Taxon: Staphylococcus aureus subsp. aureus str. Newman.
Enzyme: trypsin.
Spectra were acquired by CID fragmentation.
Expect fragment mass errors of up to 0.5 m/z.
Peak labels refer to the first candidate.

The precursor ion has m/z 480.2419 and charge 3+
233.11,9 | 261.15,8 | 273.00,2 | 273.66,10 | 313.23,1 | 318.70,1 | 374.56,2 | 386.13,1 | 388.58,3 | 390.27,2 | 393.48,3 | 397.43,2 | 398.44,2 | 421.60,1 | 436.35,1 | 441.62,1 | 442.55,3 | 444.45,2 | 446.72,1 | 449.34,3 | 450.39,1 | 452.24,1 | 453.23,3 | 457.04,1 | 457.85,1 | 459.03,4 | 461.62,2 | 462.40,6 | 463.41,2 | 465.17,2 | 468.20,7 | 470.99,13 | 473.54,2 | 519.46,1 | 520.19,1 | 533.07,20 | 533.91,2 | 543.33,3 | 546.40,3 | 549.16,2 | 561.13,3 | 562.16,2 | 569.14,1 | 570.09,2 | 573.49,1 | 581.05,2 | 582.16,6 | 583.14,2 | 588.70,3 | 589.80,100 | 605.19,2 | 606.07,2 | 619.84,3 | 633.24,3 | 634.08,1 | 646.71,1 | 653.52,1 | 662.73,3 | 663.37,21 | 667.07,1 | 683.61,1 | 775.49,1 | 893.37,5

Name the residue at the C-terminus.
That is arginine (R).

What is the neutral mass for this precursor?
By the relation M = (m/z − 1.00728) × 3, M is 1437.704 Da.

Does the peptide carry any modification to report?
Yes, this peptide carries carbamidomethylation on C4, a heavy SILAC label on K9 and a heavy SILAC label on R11.

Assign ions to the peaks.
- y3 +K[+8.0142]QR[+10.0083], 449.34
- y4 +P, 546.40
- y4++, 273.66
- y7++ +EDD, 453.23
- y8++ +C[+57.0215], 533.07
- y9++ +I, 589.80
- b2 +IF, 261.15
- b7, 893.37
- a2, 233.11
- b5 or y10++, 663.37

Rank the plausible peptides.
IFIC[+57.0215]EDDPK[+8.0142]QR[+10.0083], 99%

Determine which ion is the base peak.
The peak at m/z 589.80 belongs to y9++, i.e. the last 9 residues (ICEDDPKQR), charge 2+.

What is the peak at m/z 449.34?
Peak at m/z 449.34, assigned y3: the last 3 residues (KQR), charge 1+.

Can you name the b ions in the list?
b2 and b7.

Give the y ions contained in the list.
y3, y4, y7, y8 and y9.